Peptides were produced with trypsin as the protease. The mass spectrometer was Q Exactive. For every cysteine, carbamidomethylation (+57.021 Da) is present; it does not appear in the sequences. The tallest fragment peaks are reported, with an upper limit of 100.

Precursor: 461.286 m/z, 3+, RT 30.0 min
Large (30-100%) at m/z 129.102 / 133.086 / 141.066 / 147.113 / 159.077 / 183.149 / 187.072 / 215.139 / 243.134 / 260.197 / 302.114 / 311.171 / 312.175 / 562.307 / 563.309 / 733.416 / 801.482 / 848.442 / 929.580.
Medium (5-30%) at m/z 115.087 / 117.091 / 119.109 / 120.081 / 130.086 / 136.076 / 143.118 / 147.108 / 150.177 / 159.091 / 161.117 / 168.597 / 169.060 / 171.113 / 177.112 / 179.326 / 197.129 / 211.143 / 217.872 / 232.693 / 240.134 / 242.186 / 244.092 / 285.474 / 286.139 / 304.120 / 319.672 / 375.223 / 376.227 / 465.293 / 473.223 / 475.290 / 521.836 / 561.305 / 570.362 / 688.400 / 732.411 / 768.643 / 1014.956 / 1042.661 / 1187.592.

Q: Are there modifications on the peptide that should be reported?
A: No modification to report.

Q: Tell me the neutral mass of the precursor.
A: From (m/z − 1.00728) × 3 we get 1380.836 Da.

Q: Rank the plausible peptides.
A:
#1 LEPLKLNVGGTIK	almost certain

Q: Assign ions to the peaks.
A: a2 (215.139); y1-H2O (129.102); y2 (260.197); y1 (147.113); y8 (801.482); y9 (929.580); b2 (243.134); y1-NH3 (130.086); y7 (688.400); y5 (475.290); y11++ (570.362); y9++ (465.293); y10++ (521.836); y2-H2O (242.186); y10 (1042.661)